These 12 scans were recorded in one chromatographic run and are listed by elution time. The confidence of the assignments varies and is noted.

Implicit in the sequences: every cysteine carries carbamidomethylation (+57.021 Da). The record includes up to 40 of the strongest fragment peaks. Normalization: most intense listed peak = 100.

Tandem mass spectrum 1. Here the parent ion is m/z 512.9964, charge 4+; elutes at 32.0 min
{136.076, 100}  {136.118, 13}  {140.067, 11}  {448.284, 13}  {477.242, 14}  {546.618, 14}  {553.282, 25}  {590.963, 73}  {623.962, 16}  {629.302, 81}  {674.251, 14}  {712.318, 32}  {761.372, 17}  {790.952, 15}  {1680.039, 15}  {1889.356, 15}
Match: no peptide assigned

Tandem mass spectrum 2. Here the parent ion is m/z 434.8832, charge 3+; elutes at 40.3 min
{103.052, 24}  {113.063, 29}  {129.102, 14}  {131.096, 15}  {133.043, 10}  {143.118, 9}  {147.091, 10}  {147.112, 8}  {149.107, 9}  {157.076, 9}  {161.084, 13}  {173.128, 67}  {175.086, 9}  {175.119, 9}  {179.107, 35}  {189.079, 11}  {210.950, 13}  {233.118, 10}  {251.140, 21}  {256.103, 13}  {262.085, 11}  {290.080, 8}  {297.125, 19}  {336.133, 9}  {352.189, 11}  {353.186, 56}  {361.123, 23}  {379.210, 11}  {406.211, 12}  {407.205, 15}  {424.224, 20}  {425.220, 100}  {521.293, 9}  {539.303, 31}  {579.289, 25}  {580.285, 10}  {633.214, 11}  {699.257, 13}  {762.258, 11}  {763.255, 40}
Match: SISGTEVHM(+15.99)PTK, probability 25%; alternatively something else, probability 75%
Assigned peaks: {"129.102": "y1-H2O", "147.112": "y1", "173.128": "a2"}

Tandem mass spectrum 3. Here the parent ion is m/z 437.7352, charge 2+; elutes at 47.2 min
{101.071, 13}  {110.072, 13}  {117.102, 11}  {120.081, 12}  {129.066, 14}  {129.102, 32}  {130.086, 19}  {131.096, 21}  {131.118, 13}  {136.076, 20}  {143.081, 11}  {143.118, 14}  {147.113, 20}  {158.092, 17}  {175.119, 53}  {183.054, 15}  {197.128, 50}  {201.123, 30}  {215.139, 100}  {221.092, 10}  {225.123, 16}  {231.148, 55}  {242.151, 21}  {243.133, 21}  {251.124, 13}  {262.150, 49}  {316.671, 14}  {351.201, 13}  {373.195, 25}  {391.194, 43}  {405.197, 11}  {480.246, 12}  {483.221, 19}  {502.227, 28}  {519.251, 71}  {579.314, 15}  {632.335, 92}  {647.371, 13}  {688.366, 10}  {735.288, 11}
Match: EILQESR, probability 90%
Molecular formula: C36H63N11O14 | Explained intensity: 53%
Assigned peaks: {"101.071": "imm. Q", "158.092": "y1-NH3", "175.119": "y1", "215.139": "a2", "225.123": "b2-H2O", "242.151": "LQ internal", "243.133": "b2", "251.124": "y4-H2O++", "262.150": "y2", "316.671": "y5++", "391.194": "y3", "502.227": "y4-NH3", "519.251": "y4", "632.335": "y5"}

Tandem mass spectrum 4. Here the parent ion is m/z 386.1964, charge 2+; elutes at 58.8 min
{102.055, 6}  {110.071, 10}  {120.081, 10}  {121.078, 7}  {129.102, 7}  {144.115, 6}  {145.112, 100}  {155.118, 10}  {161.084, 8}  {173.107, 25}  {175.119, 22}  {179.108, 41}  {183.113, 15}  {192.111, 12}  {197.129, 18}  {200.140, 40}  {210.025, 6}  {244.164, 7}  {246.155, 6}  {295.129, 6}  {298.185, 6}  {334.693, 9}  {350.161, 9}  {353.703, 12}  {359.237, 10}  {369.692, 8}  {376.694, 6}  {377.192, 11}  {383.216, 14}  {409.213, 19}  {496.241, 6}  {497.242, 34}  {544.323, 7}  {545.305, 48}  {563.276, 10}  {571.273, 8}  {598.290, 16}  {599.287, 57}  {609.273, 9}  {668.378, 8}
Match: not identified

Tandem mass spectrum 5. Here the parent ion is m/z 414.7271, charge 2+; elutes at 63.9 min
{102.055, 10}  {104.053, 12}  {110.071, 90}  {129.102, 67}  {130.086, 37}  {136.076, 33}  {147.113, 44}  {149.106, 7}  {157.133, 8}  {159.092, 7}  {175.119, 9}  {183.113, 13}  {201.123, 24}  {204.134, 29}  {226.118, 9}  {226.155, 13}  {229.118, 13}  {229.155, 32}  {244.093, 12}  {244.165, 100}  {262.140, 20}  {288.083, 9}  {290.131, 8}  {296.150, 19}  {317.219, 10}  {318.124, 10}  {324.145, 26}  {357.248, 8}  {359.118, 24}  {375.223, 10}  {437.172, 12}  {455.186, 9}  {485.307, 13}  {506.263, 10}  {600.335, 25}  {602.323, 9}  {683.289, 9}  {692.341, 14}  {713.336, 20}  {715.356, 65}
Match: IDDGALPK, probability 99%
Molecular formula: C36H61N9O13 | Explained intensity: 50% | From protein: Endoplasmin homolog (LOC112291538, A9SVT7) | Protein positions: 45-52 | Taxon: Physcomitrium patens
Assigned peaks: {"129.102": "y1-H2O", "130.086": "y1-NH3", "147.113": "y1", "201.123": "a2", "226.155": "y2-H2O", "229.118": "b2", "244.093": "DGA internal", "244.165": "y2", "288.083": "DDG internal", "357.248": "y3", "359.118": "DDGA internal", "485.307": "y5", "600.335": "y6", "715.356": "y7"}

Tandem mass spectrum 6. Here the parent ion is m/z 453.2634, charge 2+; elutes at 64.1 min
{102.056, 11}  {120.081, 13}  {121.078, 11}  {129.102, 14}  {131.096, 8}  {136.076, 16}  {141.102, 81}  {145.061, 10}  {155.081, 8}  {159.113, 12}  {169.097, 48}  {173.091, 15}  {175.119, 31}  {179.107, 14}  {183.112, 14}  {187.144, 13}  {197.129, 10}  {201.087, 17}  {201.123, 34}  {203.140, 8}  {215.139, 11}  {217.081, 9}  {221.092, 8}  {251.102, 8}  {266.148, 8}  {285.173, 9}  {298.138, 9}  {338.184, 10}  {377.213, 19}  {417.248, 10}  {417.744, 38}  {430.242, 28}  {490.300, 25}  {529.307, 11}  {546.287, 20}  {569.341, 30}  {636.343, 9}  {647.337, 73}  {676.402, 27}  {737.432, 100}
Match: APPAPSPLR, probability 70%; alternatively something else, probability 30%
Assigned peaks: {"141.102": "a2", "169.097": "b2", "175.119": "y1", "266.148": "b3", "285.173": "y5++", "417.744": "y8++", "569.341": "y5", "737.432": "y7"}

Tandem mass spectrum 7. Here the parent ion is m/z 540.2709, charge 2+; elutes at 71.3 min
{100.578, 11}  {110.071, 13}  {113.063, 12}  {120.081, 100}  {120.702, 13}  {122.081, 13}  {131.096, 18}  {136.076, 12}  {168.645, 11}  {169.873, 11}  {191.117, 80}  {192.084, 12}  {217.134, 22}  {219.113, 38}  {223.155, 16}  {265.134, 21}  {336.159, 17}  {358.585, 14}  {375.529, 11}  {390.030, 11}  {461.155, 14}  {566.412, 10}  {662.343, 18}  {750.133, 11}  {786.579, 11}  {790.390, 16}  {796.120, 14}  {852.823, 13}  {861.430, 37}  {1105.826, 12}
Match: AFAQDDTALK, probability 70%; alternatively something else, probability 30%
Assigned peaks: {"120.081": "imm. F", "191.117": "a2", "219.113": "b2", "662.343": "y6", "790.390": "y7", "861.430": "y8"}

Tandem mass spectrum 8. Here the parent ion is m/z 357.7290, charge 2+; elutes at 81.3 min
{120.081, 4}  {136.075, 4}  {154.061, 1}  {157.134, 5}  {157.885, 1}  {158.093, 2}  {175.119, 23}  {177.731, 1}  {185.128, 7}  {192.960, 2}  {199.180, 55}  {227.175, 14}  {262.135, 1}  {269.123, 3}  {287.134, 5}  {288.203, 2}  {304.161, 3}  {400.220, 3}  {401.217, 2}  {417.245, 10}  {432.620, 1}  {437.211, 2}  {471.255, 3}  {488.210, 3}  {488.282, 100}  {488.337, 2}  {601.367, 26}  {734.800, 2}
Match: LIAVNGK, probability 70%; alternatively something else, probability 30%
Assigned peaks: {"157.134": "IA-CO internal", "185.128": "IA internal", "199.180": "a2", "227.175": "b2", "400.220": "y4-NH3", "417.245": "y4", "471.255": "y5-NH3", "488.282": "y5", "601.367": "y6"}

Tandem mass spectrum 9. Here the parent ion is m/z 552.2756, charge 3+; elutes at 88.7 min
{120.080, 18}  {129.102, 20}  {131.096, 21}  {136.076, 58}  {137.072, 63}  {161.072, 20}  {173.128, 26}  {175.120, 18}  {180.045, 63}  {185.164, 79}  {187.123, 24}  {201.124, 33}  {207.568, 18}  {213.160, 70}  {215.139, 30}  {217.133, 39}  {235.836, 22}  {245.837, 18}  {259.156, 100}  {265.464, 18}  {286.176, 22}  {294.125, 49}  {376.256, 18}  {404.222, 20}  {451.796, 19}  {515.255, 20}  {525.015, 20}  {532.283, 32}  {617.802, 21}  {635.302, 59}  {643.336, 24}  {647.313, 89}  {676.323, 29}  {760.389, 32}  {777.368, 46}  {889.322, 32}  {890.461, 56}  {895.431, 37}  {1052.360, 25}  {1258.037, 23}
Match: KVDYEPYIDQQTR, probability 99%
Molecular formula: C73H111N19O25 | Explained intensity: 25% | From protein: Light-independent protochlorophyllide reductase subunit B (chlB, Q6YXN5) | Protein positions: 271-283 | Taxon: Physcomitrium patens
Assigned peaks: {"136.076": "imm. Y", "175.120": "y1", "404.222": "y3", "515.255": "y4-NH3", "532.283": "y4", "635.302": "b5", "647.313": "y5", "760.389": "y6", "895.431": "b7"}

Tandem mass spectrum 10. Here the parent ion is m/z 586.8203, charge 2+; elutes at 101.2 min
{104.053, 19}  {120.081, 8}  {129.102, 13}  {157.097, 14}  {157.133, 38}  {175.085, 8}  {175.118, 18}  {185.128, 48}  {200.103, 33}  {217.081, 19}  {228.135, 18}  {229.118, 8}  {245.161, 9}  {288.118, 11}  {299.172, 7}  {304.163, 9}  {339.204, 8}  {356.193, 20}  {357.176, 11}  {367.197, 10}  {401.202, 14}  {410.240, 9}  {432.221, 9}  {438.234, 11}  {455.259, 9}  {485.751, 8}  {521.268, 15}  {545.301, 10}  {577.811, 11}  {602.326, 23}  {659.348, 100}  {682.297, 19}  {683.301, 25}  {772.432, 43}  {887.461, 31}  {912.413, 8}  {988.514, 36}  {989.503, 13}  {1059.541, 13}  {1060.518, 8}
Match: LASEIEQLNR, probability 75%; alternatively something else, probability 25%
Assigned peaks: {"157.133": "a2", "175.118": "y1", "185.128": "b2", "217.081": "SE internal", "228.135": "LN internal", "288.118": "ASE internal", "356.193": "QLN internal", "401.202": "b4", "485.751": "y8-H2O++", "521.268": "y9-H2O++", "577.811": "parent-H2O++", "659.348": "y5", "772.432": "y6", "988.514": "y8", "1059.541": "y9"}

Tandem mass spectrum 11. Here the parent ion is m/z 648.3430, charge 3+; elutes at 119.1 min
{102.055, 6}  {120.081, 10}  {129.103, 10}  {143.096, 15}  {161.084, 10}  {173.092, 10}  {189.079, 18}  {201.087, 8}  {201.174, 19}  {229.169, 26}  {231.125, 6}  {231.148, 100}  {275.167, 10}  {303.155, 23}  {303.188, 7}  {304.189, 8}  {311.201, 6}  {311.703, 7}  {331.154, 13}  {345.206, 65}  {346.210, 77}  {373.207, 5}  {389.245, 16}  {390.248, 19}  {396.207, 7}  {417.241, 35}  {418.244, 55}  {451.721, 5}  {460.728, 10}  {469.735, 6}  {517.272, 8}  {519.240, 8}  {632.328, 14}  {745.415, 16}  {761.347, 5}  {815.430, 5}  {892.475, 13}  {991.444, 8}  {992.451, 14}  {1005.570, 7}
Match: EAIKEHTELFLLQEDK, probability 90%
Molecular formula: C87H139N21O29 | Explained intensity: 20% | From protein: ATP synthase subunit alpha, chloroplastic (atpA, Q6YXK3) | Protein positions: 492-507 | Taxon: Physcomitrium patens
Assigned peaks: {"102.055": "a1", "120.081": "imm. F", "129.103": "y1-H2O", "173.092": "a2", "201.087": "b2", "373.207": "y6++", "396.207": "b7-H2O++", "460.728": "b8-H2O++", "469.735": "b8++", "517.272": "b9-H2O++", "519.240": "y4", "632.328": "y5", "745.415": "y6", "815.430": "y13++", "892.475": "y7", "1005.570": "y8"}

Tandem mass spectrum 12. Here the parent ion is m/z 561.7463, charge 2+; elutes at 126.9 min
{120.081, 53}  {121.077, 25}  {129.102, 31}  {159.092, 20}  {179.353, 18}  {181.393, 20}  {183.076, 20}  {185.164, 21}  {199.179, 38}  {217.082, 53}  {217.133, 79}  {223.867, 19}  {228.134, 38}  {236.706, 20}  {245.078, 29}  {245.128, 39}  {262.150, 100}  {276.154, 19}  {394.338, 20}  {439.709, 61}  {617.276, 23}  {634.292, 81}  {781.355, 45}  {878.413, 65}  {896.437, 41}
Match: DEPFAWDSR, probability 85%; alternatively something else, probability 15%
Molecular formula: C50H67N13O17 | Explained intensity: 64% | From protein: Ribonuclease (LOC112289602, A9TJW2) | Protein positions: 52-60 | Taxon: Physcomitrium patens
Assigned peaks: {"120.081": "imm. F", "159.092": "imm. W", "217.082": "a2", "217.133": "PF-CO internal", "245.078": "b2", "245.128": "PF internal", "262.150": "y2", "439.709": "y7++", "634.292": "y5", "781.355": "y6", "878.413": "y7"}

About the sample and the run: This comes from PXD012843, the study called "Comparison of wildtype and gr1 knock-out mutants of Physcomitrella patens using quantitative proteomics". The sample was sourced from Physcomitrium patens. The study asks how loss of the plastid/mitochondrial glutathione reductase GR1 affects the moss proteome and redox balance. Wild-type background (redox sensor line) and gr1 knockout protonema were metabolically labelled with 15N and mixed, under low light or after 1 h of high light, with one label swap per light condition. Sample details: material: protonema; treatment: high light; time: 1 h; mixed genotypes: wild type background (plastid roGFP2 sensor line) and gr1 knockout. Enzyme: trypsin. Spectra from Q Exactive, fragmentation method HCD.